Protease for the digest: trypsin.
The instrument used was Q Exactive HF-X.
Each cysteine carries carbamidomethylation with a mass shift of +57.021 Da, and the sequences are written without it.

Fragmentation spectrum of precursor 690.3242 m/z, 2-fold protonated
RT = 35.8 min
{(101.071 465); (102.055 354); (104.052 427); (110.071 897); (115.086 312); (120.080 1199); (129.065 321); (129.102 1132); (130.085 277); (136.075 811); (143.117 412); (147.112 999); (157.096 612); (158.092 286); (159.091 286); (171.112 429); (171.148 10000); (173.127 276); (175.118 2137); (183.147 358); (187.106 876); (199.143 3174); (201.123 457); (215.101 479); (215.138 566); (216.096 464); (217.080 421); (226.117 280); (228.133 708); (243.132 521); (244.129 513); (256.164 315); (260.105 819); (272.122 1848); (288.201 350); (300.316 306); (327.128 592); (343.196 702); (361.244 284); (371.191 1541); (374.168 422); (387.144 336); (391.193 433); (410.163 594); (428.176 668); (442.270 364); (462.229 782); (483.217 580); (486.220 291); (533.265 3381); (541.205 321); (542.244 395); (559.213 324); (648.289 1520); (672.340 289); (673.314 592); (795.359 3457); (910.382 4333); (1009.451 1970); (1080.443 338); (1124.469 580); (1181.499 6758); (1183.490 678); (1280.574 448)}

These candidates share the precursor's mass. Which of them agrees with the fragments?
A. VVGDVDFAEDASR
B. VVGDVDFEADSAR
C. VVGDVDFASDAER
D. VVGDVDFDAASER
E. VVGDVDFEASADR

Best fit: D

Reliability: confident
Fragment matches: [(102.055, "imm E"), (120.080, "imm F"), (129.102, "internal-VG-CO"), (157.096, "internal-VG"), (158.092, "y1-NH3"), (171.148, "a2"), (175.118, "y1"), (187.106, "internal-DV-CO"), (199.143, "b2"), (215.101, "internal-DV"), (217.080, "internal-SE"), (256.164, "b3"), (272.122, "internal-VGD"), (343.196, "a4"), (371.191, "b4"), (374.168, "y3-NH3"), (391.193, "y3"), (462.229, "y4"), (533.265, "y5"), (648.289, "y6"), (795.359, "y7"), (910.382, "y8"), (1009.451, "y9"), (1124.469, "y10"), (1181.499, "y11"), (1280.574, "y12")]